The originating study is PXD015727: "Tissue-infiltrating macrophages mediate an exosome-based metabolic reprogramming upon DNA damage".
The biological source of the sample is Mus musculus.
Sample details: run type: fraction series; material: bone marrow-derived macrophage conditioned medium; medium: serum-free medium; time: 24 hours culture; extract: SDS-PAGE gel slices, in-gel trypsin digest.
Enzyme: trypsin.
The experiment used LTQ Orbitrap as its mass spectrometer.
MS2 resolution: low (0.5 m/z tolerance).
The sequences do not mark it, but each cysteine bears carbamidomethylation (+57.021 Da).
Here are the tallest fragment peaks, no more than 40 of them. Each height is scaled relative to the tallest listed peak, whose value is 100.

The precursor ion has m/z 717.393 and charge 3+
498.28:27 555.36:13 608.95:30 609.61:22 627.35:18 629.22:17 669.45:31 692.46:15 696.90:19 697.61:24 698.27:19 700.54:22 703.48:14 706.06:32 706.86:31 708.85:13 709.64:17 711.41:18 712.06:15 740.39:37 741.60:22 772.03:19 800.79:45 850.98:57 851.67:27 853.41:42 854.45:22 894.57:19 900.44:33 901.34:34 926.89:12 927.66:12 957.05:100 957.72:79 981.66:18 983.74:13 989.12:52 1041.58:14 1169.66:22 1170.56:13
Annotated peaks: y3 (498.28) | y4 (627.35) | y5 (740.39) | y6 (853.41) | y7 (981.66) | y9²⁺ (629.22) | y14²⁺ (926.89) | y15²⁺ (983.74) | b6 (669.45) | b8 (894.57) | b9 (1041.58) | b10 (1169.66) | b12²⁺ (706.06) | b12-H2O²⁺ (696.90) | b5 or y8²⁺ (555.36) | prec-H2O³⁺ (711.41) | y6+i (854.45) | b10+i (1170.56)
Leading candidate: (+42.01)-AALTRNPQFQKLLEWHR, probability 99%
Modifications: acetylation on the N-terminus; Theoretical neutral mass: 2149.1545 Da; Backbone bonds with an ion: 10 of 16; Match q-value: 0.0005; Observed mass: 2149.157 Da